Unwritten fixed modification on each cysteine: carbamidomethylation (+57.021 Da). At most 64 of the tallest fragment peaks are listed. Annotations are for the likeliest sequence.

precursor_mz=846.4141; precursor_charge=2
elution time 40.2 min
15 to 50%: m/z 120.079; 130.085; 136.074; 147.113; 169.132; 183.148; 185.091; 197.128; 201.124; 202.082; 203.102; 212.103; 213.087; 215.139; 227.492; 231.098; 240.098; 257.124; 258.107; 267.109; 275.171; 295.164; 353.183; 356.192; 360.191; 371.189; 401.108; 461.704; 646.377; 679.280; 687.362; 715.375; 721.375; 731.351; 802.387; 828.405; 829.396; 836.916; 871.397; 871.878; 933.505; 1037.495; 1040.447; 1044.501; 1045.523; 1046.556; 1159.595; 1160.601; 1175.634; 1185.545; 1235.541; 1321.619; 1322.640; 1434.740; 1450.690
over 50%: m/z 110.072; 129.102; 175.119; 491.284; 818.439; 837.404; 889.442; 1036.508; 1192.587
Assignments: Imm-F (120.079), y1 (175.119), b2-H2O (240.098), b2 (258.107), b3-H2O (353.183), b3 (371.189), precursor-H2O++ (837.404), y7 (889.442), y8 (1036.508), y10 (1192.587), y11 (1321.619), y12 (1434.740)
Candidates: {"QELEGVFSQEEQLR": 0.90}
Molecular formula: C72H114N20O27 | Share of listed intensity explained: 29% | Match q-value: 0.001 | Source protein: Trichohyalin (TCHH, A0A3Q1LZM5) | Stretches of unproven order: Q1-E2, G5-V6, S8-L13

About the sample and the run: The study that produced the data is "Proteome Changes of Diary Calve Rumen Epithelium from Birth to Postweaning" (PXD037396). Source organism: Bos taurus. The sample: strain: Holstein; material: rumen epithelium. Proteolysis was carried out with trypsin. MS/MS on Q Exactive HF, fragmentation by HCD.